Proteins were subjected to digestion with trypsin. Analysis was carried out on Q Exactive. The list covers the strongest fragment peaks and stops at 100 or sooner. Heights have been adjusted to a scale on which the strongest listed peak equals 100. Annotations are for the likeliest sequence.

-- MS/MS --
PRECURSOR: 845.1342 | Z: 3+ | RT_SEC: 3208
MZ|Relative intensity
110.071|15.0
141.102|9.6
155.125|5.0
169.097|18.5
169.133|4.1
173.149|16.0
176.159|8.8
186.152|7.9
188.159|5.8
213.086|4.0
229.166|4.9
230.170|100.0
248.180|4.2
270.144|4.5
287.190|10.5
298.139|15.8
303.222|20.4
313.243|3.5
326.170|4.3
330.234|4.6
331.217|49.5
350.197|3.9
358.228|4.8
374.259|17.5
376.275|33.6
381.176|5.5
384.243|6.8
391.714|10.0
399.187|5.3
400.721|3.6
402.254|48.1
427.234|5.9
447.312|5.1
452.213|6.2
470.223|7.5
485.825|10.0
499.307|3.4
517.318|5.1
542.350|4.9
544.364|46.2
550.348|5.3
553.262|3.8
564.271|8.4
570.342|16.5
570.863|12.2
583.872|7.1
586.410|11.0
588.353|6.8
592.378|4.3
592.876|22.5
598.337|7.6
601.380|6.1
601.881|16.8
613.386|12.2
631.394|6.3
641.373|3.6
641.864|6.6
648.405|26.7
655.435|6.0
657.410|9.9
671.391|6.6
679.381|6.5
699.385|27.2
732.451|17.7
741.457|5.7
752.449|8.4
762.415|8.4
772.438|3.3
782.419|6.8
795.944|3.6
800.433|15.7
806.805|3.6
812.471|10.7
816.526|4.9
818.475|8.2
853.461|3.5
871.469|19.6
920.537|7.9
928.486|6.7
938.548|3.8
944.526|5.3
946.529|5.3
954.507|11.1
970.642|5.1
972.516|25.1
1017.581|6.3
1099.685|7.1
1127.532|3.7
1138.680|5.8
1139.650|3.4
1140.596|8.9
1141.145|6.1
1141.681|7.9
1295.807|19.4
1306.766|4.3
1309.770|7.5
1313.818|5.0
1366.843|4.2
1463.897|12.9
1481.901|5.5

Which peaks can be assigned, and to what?
376.275 = y1 +K[+229.1629]; 447.312 = y2 +A; 544.364 = y3 +P; 331.217 = b1 +[+229.1629]-T; 402.254 = b2 +A; 499.307 = b3 +P; 570.342 = b4 +A; 699.385 = b5 +E; 800.433 = b6 +T; 871.469 = b7 +A; 972.516 = b8 +T; 1140.596 = b10 +PA; 613.386 = y4-98; 970.642 = y5-98; 485.825 = y5-98^2+; 1099.685 = y6-98; 550.348 = y6-98^2+; 1295.807 = y8-98; 648.405 = y8-98^2+; 1366.843 = y9-98; 1463.897 = y10-98; 732.451 = y10-98^2+; 772.438 = y10-18^2+; 1017.581 = y16-98^2+; 384.243 = b2-18; 782.419 = b6-18; 853.461 = b7-18; 954.507 = b8-18; 946.529 = b15-98^2+; 303.222 = a1; 374.259 = a2; 542.350 = a4; 671.391 = a5; 944.526 = a8; 812.471 = precursor-98^3+; 141.102 = int. AP-28; 169.097 = int. AP; 270.144 = int. ATP; 298.139 = int. PAE; 326.170 = int. PVE; 399.187 = int. PAET; 470.223 = int. PAETA; 230.170 = cleaved tag

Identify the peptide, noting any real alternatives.
[+229.1629]-TAPAETATPAPVEK[+229.1629]S[+79.9663]PAK[+229.1629], very strong, 99%

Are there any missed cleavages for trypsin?
After K14; 1 in total.